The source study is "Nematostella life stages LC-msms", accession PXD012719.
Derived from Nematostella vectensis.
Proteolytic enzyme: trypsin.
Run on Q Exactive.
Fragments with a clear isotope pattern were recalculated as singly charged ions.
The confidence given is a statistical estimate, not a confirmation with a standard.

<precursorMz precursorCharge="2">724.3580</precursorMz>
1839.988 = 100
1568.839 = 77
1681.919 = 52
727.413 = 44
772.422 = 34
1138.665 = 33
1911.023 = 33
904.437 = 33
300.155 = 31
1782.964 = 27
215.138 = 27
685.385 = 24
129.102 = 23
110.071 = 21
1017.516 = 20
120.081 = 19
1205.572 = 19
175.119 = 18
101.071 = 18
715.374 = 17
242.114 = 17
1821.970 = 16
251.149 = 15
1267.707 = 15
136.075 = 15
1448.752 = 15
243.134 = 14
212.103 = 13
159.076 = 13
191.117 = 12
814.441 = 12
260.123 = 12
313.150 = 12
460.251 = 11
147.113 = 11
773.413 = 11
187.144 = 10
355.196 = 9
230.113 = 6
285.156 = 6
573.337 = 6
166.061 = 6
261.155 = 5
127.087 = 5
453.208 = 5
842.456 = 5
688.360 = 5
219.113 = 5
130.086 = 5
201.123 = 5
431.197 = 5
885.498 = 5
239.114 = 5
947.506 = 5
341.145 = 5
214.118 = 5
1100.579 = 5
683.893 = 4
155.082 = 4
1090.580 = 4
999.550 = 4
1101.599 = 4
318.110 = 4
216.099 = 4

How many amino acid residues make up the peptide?
Peptide length = 13 residues.

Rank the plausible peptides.
IEGMLSEDIAQNK
Match probability: 99%
Alternatives: none in contention

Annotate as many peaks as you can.
- 904.437: y8
- 300.155: b3
- 215.138: a2
- 129.102: y1-H2O
- 1017.516: y9
- 1205.572: y11
- 101.071: imm. Q
- 243.134: b2
- 460.251: y4
- 147.113: y1
- 573.337: y5
- 261.155: y2
- 688.360: y6
- 130.086: y1-NH3
- 431.197: b4

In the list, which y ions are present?
y1, y2, y4, y5, y6, y8, y9 and y11.

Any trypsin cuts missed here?
Count: 0.